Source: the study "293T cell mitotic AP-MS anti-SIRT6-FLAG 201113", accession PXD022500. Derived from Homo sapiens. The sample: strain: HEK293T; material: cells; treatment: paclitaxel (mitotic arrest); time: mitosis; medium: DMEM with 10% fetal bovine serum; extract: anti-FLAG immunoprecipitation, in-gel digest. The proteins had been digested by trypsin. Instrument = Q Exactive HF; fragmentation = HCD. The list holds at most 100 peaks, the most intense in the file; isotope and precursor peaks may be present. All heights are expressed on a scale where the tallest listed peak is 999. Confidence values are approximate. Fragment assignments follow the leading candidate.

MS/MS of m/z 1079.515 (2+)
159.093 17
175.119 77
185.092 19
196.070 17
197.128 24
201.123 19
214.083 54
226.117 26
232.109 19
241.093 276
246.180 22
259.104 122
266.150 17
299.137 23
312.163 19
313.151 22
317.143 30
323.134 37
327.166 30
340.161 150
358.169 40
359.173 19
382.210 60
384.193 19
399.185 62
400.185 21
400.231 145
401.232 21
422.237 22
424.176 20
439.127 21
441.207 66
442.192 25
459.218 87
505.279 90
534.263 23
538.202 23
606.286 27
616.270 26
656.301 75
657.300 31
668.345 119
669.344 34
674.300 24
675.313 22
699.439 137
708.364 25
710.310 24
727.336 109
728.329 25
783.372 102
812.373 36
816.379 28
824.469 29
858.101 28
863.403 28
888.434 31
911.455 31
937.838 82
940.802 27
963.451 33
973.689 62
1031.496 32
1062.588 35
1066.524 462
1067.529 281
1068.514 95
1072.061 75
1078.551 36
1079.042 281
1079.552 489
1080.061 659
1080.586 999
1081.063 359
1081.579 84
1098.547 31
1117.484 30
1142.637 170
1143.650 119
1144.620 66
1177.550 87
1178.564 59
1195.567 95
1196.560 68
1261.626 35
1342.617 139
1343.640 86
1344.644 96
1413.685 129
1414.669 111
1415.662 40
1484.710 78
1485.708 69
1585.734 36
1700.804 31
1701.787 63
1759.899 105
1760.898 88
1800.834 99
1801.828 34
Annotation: 246.18 is y2 +VK, 505.28 is y4 +C[Carbamidomethyl]V, 668.35 is y5 +Y, 783.37 is y6 +D, 1066.52 is y9 +PSV, 1195.57 is y10 +E, 1342.62 is y11 +F, 1413.69 is y12 +A, 1484.71 is y13 +A, 1585.73 is y14 +T, 1800.83 is y17 +TGG, 259.10 is b2 +[Carbamidomethyl]-NS, 358.17 is b3 +V, 459.22 is b4 +T, 674.30 is b7 +GGT, 816.38 is b9 +AA, 963.45 is b10 +F, 1177.55 is y10-H2O, 241.09 is b2-H2O, 340.16 is b3-H2O, 441.21 is b4-H2O, 442.19 is b4-NH3, 656.30 is b7-H2O, 727.34 is b8-H2O, 728.33 is b8-NH3, 185.09 is int(PS), 201.12 is int(VT), 317.14 is int(TGGT), 359.17 is int(C[Carbamidomethyl]VV), 399.19 is int(PSVD), 439.13 is int(DYC[Carbamidomethyl]), 400.19 is int(PSVD) 13C, 657.30 is b7-H2O 13C, 669.34 is y5 13C, 1067.53 is y9 13C, 1485.71 is y13 13C, 1801.83 is y17 13C
Interpretation: [Carbamidomethyl]-NSVTGGTAAFEPSVDYC[Carbamidomethyl]VVK
Reliability: 0.75
Competing matches: none of these (confidence 0.25)
Neutral mass: 2157.015 Da